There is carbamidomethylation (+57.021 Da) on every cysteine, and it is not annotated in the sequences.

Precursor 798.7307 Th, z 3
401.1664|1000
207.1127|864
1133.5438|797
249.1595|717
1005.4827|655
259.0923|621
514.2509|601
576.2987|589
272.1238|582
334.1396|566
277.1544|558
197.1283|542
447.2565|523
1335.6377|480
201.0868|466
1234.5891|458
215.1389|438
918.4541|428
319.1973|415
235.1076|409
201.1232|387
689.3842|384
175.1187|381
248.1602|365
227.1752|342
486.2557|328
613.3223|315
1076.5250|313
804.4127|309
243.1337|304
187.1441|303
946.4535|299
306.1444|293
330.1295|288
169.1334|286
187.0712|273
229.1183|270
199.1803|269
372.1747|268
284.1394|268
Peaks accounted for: y2 at 248.1602 | y3 at 319.1973 | y4 at 447.2565 | y5 at 576.2987 | y6 at 689.3842 | y7 at 804.4127 | y8 at 918.4541 | y9 at 1005.4827 | y10 at 1076.5250 | y11 at 1133.5438 | y12 at 1234.5891 | y13 at 1335.6377 | b3 at 272.1238 | b4 at 401.1664 | b5 at 514.2509 | b6 at 613.3223 | b9 at 946.4535 | a5 at 486.2557 | internal GE at 187.0712 | internal IT-CO at 187.1441 | internal IT-H2O at 197.1283 | internal AE at 201.0868 | internal DI-CO at 201.1232 | internal IT at 215.1389 | internal DI at 229.1183 | internal EI at 243.1337 | internal EE at 259.0923 | internal AEE at 330.1295 | internal FGE at 334.1396 | internal EEI at 372.1747
Putative peptide: AAEEIVFGEITTGASNDIEQATK
Conf.: 99%
Modified residues: none; Molecular formula: C102H164N26O40; Mass error: +4.4 ppm; Observed mass: 2393.170 Da; Order not shown by the fragments: A1-E3, F7-E9, T22-K23

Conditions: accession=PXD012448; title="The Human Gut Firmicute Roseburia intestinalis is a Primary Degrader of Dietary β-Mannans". The sample is from Roseburia intestinalis L1-82. The sample: strain: L1-82; genome: PRJNA30005; medium: YCFA with 0.5% glucose; time: mid-exponential phase. The protein sample was treated with trypsin for digestion. Fragmentation: HCD; instrument: Q Exactive.